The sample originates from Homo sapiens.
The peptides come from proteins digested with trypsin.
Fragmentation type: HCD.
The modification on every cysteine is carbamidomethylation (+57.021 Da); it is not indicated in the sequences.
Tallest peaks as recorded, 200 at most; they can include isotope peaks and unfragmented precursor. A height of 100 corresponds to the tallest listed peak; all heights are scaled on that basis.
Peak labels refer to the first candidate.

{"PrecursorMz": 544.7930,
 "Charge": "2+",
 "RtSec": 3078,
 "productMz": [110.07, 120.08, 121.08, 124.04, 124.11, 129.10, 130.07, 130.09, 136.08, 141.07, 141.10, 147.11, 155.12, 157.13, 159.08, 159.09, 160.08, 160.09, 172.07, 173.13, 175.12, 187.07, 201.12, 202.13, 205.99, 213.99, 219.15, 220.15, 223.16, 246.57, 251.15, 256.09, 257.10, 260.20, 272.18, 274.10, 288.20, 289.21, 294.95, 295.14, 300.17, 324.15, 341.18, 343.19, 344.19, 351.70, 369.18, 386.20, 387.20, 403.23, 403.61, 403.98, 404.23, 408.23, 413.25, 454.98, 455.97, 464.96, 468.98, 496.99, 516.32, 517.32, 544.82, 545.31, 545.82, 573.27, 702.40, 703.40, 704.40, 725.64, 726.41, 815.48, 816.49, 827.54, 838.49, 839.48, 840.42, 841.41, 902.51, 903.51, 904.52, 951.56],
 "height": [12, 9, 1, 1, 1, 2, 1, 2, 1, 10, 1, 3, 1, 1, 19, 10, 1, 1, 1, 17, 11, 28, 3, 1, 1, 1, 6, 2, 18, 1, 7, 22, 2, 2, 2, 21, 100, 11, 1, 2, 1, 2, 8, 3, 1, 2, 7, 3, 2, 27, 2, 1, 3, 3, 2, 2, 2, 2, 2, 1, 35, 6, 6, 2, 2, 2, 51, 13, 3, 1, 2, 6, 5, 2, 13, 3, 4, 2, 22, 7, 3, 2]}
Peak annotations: 175.12 = y1, 288.20 = y2, 403.23 = y3, 516.32 = y4, 702.40 = y5, 351.70 = y5^2, 815.48 = y6, 902.51 = y7, 187.07 = b2, 274.10 = b3, 573.27 = b5, 386.20 = y3-17, 343.19 = y5-17^2, 256.09 = b3-18, 369.18 = b4-18, 159.08 = a2, 173.13 = internal-SL-28, 201.12 = internal-SL, 272.18 = internal-LW-28, 300.17 = internal-LW, 159.09 = Imm-W, 160.08 = a2 13C, 160.09 = Imm-W 13C, 202.13 = internal-SL 13C, 257.10 = b3-18 13C, 289.21 = y2 13C, 404.23 = y3 13C, 517.32 = y4 13C, 703.40 = y5 13C, 704.40 = y5 13C2, 816.49 = y6 13C, 903.51 = y7 13C, 904.52 = y7 13C2
Best hit: GESLWLN(+0.98)LR
Posterior probability: 0.99
Modifications: deamidation on N7; Chemical formula: C49H77N13O15; Theoretical neutral mass: 1087.5662 Da; Precursor error: +4.8 ppm; Intensity explained: 74%; Protein match: E3 ubiquitin-protein ligase MYLIP (MYLIP, Q8WY64); Taxon: Homo sapiens